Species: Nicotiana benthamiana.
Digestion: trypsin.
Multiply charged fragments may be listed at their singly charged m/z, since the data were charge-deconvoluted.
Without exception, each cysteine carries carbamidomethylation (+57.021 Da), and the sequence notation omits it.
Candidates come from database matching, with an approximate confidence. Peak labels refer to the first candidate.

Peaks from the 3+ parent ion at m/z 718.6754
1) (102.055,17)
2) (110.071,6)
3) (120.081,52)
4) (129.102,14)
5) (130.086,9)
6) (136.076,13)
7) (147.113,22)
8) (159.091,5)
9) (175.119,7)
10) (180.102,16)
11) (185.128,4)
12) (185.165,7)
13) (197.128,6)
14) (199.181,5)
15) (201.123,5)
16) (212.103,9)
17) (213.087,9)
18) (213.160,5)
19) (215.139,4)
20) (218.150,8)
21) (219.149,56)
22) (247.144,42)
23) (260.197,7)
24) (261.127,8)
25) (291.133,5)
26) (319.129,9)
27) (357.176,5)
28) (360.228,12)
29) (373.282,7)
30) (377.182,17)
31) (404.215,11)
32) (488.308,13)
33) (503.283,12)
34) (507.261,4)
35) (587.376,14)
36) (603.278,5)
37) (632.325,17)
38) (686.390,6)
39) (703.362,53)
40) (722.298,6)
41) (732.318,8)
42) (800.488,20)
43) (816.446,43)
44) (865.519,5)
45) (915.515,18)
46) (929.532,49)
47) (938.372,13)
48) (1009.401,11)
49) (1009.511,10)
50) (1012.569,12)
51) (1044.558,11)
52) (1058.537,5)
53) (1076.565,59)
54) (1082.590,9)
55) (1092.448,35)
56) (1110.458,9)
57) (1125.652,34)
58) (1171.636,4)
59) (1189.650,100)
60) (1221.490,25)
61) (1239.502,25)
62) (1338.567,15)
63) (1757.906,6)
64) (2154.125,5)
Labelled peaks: 147.113 (y1 +K), 218.150 (y2 +A), 404.215 (y4 +GE), 503.283 (y5 +V), 632.325 (y6 +E), 703.362 (y7 +A), 816.446 (y8 +L), 915.515 (y9 +V), 1044.558 (y10 +Q[Deamidated]), 722.298 (b6), 938.372 (b8 +TD), 1110.458 (b10 +AT), 1239.502 (b11 +Q[Deamidated]), 1338.567 (b12 +V), 129.102 (y1-H2O), 130.086 (y1-NH3), 201.123 (y2-NH3), 1092.448 (b10-H2O), 1221.490 (b11-H2O), 357.176 (internal AEVG), 102.055 (immonium E), 120.081 (immonium F)
Candidates, best first:
- LPM[Oxidation]FGCTDATQ[Deamidated]VLAEVGEAK	95%
PTMs: oxidation on M3 and deamidation on Q11 | Molecular formula: C92H148N22O33S2 | Matched intensity: 40% | Observed mass: 2153.004 Da